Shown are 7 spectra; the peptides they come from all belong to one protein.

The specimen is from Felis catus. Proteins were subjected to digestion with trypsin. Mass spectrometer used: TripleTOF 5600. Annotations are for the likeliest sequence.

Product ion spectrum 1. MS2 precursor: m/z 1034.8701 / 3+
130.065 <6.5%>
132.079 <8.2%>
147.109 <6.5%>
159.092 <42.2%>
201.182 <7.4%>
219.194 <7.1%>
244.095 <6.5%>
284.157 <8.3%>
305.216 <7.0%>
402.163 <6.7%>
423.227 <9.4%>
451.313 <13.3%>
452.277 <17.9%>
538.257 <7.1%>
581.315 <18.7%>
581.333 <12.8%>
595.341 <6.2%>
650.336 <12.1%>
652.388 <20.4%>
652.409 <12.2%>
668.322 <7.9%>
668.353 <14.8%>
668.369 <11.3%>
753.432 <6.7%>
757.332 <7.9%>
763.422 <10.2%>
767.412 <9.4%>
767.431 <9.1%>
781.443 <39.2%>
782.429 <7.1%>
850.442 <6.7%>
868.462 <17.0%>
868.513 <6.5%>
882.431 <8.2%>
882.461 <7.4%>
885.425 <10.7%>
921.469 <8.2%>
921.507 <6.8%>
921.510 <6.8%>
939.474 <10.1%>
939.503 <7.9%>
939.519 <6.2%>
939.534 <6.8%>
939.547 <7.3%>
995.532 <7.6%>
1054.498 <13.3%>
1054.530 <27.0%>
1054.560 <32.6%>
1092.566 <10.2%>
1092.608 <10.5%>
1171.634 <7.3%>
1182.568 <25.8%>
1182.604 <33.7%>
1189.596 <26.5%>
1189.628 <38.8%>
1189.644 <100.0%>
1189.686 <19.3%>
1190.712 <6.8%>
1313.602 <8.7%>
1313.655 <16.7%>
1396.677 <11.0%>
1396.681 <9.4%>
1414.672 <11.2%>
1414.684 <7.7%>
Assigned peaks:
451.313	y1
652.388	y4
767.412	y5
882.461	y6
995.532	y7
1092.566	y8
1189.644	y9
452.277	b1
581.315	b2
668.353	b3
781.443	b4
868.462	b5
939.503	b6
1054.530	b7
1182.604	b8
1313.655	b9
1414.684	b10
1171.634	y9-H2O
650.336	b3-H2O
763.422	b4-H2O
850.442	b5-H2O
921.507	b6-H2O
1396.677	b10-H2O
159.092	imm. W
Plausible peptides:
  (itraq8)-FESISADQMTLSWLPPLDDGGSK(itraq8) (near certain, 99%)

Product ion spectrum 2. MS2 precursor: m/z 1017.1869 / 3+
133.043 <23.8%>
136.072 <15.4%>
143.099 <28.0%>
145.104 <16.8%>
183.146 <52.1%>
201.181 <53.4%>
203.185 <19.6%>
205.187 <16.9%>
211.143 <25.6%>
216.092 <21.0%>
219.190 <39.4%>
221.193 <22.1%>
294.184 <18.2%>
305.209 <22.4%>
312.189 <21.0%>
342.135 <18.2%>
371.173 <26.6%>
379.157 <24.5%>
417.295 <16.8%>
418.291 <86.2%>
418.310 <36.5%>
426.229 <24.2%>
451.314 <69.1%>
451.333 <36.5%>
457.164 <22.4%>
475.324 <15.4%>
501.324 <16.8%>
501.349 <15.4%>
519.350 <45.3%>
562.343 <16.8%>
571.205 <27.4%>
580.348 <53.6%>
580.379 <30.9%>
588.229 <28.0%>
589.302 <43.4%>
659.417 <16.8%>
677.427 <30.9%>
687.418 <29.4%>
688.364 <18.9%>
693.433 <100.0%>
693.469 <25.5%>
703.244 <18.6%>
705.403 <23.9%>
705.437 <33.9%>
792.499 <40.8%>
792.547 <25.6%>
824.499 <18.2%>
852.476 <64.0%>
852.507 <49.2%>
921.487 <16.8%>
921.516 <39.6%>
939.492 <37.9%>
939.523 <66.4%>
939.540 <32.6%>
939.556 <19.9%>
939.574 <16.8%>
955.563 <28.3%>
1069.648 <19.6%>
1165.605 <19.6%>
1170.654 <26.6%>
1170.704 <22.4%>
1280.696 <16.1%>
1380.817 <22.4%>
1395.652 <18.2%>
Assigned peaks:
451.314	y1
580.348	y2
693.433	y3
792.499	y4
955.563	y5
1170.654	y7
1380.817	y9
418.291	b1
519.350	b2
705.437	b3
852.507	b4
939.523	b5
1165.605	b7
1395.652	b9
562.343	y2-H2O
501.324	b2-H2O
687.418	b3-H2O
921.516	b5-H2O
677.427	a3
312.189	internal PIT
371.173	internal C(cam)PI
379.157	internal TNY
426.229	internal PITN
688.364	internal PITNYV
133.043	imm. C(cam)
136.072	imm. Y
305.209	cleaved tag
Plausible peptides:
  (itraq8)-LTWFSPEDDGGC(cam)PITNYVIEK(itraq8) (near certain, 99%)

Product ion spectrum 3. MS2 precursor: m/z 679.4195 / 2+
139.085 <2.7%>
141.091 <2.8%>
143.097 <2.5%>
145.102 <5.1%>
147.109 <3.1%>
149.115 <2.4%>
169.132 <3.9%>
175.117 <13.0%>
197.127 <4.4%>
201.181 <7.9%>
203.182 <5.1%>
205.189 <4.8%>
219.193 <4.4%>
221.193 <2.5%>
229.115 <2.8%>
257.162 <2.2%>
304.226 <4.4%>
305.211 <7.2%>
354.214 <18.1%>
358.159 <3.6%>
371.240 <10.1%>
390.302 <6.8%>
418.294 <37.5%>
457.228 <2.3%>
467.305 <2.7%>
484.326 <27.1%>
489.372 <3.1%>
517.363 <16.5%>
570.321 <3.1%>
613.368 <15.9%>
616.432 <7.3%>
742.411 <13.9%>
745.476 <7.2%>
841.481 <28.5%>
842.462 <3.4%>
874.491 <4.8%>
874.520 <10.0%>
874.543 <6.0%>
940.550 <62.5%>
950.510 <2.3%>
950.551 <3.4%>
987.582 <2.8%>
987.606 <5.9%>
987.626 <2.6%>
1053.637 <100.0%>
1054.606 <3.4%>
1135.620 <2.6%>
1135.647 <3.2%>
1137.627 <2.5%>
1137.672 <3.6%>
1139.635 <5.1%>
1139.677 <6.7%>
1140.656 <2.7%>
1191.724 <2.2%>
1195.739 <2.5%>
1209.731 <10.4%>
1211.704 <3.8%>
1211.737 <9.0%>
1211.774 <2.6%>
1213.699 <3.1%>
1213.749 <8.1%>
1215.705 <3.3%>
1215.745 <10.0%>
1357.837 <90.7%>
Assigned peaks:
175.117	y1
371.240	y3
484.326	y4
613.368	y5
742.411	y6
841.481	y7
940.550	y8
418.294	b1
517.363	b2
616.432	b3
745.476	b4
874.520	b5
987.606	b6
257.162	y2-NH3
354.214	y3-NH3
467.305	y4-NH3
390.302	a1
489.372	a2
1357.837	precursor
169.132	internal PV-CO
197.127	internal PV
358.159	internal VEE
457.228	internal VVEE
305.211	cleaved tag
Plausible peptides:
  (itraq8)-LVVEELPVR (near certain, 99%)

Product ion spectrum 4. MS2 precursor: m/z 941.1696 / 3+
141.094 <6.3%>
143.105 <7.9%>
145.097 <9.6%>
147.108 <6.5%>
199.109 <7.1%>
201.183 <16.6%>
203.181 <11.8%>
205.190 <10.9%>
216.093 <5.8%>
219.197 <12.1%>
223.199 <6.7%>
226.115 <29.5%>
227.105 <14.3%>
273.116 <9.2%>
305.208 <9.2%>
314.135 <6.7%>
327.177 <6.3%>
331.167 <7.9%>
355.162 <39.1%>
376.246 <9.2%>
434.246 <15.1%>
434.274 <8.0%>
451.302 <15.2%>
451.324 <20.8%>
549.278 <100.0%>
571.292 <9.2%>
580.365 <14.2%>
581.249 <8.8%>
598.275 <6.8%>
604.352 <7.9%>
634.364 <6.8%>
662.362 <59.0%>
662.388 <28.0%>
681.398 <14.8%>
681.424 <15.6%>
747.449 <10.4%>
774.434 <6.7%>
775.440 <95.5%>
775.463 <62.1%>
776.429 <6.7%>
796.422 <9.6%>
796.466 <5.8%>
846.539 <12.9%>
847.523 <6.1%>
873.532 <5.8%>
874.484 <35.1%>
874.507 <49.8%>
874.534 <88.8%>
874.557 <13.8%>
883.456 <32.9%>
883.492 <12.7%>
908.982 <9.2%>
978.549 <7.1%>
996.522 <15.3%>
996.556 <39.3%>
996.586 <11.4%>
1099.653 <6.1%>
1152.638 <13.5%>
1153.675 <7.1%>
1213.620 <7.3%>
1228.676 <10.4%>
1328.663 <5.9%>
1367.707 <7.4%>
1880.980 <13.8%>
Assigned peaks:
451.324	y1
580.365	y2
681.398	y3
796.422	y4
883.456	y5
996.556	y6
1152.638	y8
1367.707	y10
434.246	b1
549.278	b2
662.362	b3
775.440	b4
874.507	b5
1228.676	b8
978.549	y6-H2O
634.364	a3
747.449	a4
226.115	internal PQ
273.116	internal SQG
314.135	internal PES
581.249	internal PQEPE
598.275	internal PESQGV
305.208	cleaved tag
Plausible peptides:
  (itraq8)-EDILVPQEPESQGVLSDTEK(itraq8) (near certain, 99%)

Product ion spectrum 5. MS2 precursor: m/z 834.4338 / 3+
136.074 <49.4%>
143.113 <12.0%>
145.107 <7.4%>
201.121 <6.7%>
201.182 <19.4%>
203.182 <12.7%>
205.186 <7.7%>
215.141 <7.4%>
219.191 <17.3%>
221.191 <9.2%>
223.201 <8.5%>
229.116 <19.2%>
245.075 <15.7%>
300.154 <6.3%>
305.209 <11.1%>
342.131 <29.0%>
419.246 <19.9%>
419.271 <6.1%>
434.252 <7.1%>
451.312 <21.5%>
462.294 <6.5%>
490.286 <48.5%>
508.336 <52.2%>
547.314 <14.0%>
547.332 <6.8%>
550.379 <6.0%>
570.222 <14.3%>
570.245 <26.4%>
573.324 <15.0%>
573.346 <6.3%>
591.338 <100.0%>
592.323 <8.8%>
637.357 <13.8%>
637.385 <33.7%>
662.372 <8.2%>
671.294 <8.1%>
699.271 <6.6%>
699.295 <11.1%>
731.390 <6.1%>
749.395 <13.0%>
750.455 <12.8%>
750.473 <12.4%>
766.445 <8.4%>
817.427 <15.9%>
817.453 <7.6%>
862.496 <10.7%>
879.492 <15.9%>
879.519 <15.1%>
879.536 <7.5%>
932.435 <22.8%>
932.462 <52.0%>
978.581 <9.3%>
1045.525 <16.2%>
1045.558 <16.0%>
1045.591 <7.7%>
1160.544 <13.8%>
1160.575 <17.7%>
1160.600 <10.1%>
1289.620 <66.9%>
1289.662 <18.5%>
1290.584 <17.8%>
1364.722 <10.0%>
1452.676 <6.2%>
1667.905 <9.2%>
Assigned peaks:
451.312	y1
508.336	y2
637.385	y3
750.473	y4
879.519	y5
978.581	y6
490.286	b2
591.338	b3
817.427	b5
932.462	b6
1045.558	b7
1160.575	b8
1289.620	b9
1452.676	b10
862.496	y5-NH3
573.324	b3-H2O
462.294	a2
229.116	internal DI
245.075	internal ED
300.154	internal AVE
342.131	internal PED
136.074	imm. Y
Plausible peptides:
  (itraq8)-NATPEDIDEYAVEIEGK(itraq8) (near certain, 99%)

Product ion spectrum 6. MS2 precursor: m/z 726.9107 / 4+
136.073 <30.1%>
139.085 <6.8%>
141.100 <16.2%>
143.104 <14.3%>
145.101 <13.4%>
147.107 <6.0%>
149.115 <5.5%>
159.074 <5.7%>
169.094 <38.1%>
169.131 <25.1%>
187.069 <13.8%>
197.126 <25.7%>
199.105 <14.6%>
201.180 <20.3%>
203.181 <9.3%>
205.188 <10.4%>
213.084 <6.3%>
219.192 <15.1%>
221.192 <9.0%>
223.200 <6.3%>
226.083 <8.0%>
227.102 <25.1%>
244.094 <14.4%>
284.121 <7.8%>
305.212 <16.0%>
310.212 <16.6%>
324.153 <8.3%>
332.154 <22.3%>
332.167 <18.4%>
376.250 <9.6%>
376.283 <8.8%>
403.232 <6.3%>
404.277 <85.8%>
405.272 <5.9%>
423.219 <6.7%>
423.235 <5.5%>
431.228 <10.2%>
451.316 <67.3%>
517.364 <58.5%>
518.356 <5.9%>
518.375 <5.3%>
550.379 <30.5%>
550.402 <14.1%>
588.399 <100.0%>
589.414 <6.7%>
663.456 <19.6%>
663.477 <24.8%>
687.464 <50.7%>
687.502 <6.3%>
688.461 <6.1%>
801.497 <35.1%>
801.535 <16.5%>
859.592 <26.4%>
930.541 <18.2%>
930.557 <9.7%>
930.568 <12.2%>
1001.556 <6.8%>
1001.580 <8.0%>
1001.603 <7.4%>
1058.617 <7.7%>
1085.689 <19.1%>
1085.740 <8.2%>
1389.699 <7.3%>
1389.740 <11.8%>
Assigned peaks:
451.316	y1
550.379	y2
663.477	y3
859.592	y5
1085.689	y7
404.277	b1
517.364	b2
588.399	b3
687.464	b4
930.557	b6
1001.603	b7
1058.617	b8
1389.699	b11
376.283	a1
169.131	internal VP-CO
187.069	internal GE
197.126	internal VP
199.105	internal PE-CO
226.083	internal NE-H2O
227.102	internal PE
244.094	internal NE
284.121	internal DPA
310.212	internal PVL
324.153	internal PEP
423.219	internal VPEP
431.228	internal PAYV
305.212	cleaved tag
Plausible peptides:
  (itraq8)-VLAVNEAGESDPAYVPEPVLVK(itraq8) (near certain, 99%)

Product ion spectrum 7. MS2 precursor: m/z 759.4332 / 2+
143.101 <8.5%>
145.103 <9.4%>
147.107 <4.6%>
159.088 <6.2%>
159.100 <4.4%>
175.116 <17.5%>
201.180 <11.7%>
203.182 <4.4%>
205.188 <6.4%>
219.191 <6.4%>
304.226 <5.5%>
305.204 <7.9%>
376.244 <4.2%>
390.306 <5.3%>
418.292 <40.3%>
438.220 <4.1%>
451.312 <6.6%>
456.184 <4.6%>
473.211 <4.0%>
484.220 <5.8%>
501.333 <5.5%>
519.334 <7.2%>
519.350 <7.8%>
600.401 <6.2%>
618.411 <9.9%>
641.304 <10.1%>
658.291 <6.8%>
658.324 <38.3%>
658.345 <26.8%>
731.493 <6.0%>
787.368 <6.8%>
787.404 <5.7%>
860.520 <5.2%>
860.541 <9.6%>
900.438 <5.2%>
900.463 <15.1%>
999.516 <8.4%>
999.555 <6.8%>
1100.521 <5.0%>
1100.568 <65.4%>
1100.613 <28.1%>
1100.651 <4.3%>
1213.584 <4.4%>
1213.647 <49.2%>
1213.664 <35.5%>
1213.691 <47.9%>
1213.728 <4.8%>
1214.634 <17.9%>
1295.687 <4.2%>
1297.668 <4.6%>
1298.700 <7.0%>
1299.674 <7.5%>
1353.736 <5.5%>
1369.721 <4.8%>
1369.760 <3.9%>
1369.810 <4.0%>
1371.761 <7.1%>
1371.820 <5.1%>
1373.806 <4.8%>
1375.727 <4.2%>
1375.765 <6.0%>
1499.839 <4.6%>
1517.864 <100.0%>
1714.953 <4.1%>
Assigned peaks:
175.116	y1
658.324	y5
787.368	y6
900.463	y7
999.516	y8
1100.568	y9
418.292	b1
519.350	b2
618.411	b3
731.493	b4
860.541	b5
473.211	y3-NH3
641.304	y5-NH3
501.333	b2-H2O
600.401	b3-H2O
390.306	a1
1517.864	precursor
484.220	internal EPAW
Plausible peptides:
  (itraq8)-LTVIEPAWER (near certain, 99%)

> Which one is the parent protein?
Titin (TTN, A0ABI8A553).